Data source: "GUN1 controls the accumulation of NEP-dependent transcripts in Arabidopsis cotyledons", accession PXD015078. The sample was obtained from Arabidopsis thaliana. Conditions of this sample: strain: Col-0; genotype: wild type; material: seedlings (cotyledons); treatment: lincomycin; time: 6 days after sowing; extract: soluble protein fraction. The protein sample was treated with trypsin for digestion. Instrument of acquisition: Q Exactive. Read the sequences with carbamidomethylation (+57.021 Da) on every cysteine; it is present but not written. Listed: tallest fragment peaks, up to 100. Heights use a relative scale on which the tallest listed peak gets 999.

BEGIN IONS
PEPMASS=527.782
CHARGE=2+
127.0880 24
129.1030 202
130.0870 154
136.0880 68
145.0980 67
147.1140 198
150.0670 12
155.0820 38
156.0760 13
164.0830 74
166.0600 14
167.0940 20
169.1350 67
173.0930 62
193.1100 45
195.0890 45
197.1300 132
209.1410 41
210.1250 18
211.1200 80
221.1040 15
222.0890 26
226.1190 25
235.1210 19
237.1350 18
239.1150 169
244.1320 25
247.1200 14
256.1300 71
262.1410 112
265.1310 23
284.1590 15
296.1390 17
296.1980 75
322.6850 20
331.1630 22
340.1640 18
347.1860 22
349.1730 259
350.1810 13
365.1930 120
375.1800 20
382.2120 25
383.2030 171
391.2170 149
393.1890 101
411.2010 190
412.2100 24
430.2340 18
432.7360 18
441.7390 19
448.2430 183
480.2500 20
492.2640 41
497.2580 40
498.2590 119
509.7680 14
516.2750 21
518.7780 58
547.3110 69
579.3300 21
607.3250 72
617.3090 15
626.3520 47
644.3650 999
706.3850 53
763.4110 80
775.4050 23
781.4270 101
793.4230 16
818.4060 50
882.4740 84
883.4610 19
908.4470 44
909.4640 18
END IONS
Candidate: ATTHPVVSDK, 99%
PTMs: none
Matched intensity: 83%
Backbone bonds with an ion: 9 of 9
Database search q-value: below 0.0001
Precursor neutral mass: 1053.549 Da
Assignments: 147.1140 (y1) | 262.1410 (y2) | 349.1730 (y3) | 448.2430 (y4) | 547.3110 (y5) | 644.3650 (y6) | 322.6850 (y6^2) | 781.4270 (y7) | 391.2170 (y7^2) | 882.4740 (y8) | 441.7390 (y8^2) | 492.2640 (y9^2) | 173.0930 (b2) | 411.2010 (b4) | 607.3250 (b6) | 706.3850 (b7) | 793.4230 (b8) | 908.4470 (b9) | 129.1030 (y1-H2O) | 130.0870 (y1-NH3) | 244.1320 (y2-H2O) | 331.1630 (y3-H2O) | 430.2340 (y4-H2O) | 626.3520 (y6-H2O) | 763.4110 (y7-H2O) | 382.2120 (y7-H2O^2) | 432.7360 (y8-H2O^2) | 155.0820 (b2-H2O) | 256.1300 (b3-H2O) | 393.1890 (b4-H2O) | 775.4050 (b8-H2O) | 145.0980 (a2) | 383.2030 (a4) | 579.3300 (a6) | 518.7780 (parent-H2O^2) | 169.1350 (internal PV-CO) | 197.1300 (internal PV) | 211.1200 (internal TH-CO) | 221.1040 (internal TH-H2O) | 235.1210 (internal HP) | 239.1150 (internal TH) | 296.1980 (internal PVV) | 340.1640 (internal TTH) | 498.2590 (internal PVVSD)